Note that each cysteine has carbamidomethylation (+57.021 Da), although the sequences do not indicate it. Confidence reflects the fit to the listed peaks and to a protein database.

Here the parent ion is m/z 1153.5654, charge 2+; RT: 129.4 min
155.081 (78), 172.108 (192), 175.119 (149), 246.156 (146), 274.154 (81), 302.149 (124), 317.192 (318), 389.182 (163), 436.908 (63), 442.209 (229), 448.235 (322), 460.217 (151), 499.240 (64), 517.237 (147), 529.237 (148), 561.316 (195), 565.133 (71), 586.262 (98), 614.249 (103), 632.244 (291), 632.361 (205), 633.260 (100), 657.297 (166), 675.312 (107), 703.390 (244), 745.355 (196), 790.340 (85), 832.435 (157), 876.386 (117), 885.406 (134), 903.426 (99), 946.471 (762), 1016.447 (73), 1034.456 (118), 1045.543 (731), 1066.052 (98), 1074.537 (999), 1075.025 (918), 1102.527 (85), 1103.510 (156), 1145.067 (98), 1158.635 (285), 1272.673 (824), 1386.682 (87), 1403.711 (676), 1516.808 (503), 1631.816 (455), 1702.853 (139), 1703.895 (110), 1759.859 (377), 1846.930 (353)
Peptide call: GTPGFSGADLMNLVNEAALMAAR [99%]
Chemical formula: C98H160N28O32S2; Monoisotopic mass: 2305.1195 Da; Backbone bonds with an ion: 19 of 22; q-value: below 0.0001; Order taken from the database: G1-T2, P3-F5
Labelled peaks:
175.12 y1+
246.16 y2+
317.19 y3+
448.24 y4+
561.32 y5+
632.36 y6+
703.39 y7+
832.44 y8+
946.47 y9+
1045.54 y10+
1158.64 y11+
1272.67 y12+
1403.71 y13+
1516.81 y14+
1631.82 y15+
1702.85 y16+
1759.86 y17+
1846.93 y18+
1074.54 y21++
460.22 b5+
675.31 b8+
790.34 b9+
903.43 b10+
1034.46 b11+
1386.68 y13-NH3+
442.21 b5-H2O+
529.24 b6-H2O+
586.26 b7-H2O+
657.30 b8-H2O+
885.41 b10-H2O+
1016.45 b11-H2O+
1145.07 prec-NH3++
155.08 internal-PG
302.15 internal-PGF
389.18 internal-PGFS
517.24 internal-PGFSGA

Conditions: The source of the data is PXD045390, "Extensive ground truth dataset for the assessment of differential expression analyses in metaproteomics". The proteins were cleaved with trypsin. Peptides were fragmented with HCD and the spectra were recorded on Orbitrap Exploris 480.